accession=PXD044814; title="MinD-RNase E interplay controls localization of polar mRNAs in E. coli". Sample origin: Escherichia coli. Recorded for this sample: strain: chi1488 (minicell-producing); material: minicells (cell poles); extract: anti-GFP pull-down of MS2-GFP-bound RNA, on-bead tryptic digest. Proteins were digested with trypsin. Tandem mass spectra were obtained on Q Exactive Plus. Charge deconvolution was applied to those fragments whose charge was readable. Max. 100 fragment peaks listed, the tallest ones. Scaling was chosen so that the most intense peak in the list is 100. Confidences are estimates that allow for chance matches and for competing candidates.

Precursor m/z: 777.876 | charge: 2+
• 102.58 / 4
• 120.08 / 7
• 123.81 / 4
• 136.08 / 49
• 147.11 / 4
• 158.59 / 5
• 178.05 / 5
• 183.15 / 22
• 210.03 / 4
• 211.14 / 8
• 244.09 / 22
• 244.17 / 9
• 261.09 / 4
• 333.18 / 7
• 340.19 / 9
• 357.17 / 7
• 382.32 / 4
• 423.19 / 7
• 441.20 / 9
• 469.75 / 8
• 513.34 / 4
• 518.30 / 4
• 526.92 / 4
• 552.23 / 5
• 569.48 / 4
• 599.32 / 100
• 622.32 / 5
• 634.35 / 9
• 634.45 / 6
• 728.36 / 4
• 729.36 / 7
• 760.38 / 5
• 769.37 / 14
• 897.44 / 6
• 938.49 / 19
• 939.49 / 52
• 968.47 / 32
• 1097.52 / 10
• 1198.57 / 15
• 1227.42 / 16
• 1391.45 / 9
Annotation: 147.11: y1 | 333.18: y3 | 622.32: y6 | 897.44: y8 | 968.47: y9 | 1097.52: y10 | 1198.57: y11 | 244.09: b2 | 357.17: b3 | 441.20: b4-NH3 | 769.37: precursor-NH3²⁺ | 120.08: imm F
Putative peptide: QDLTEAFQFAAEGK 0.99
Modified residues: none
Chemical formula: C69H103N17O24
Explained intensity: 26%
Bonds covered: 8 of 13
From protein: Alcohol dehydrogenase, propanol-preferring (adhP, P39451)
Residues: 288-301
Measured neutral mass: 1553.737 Da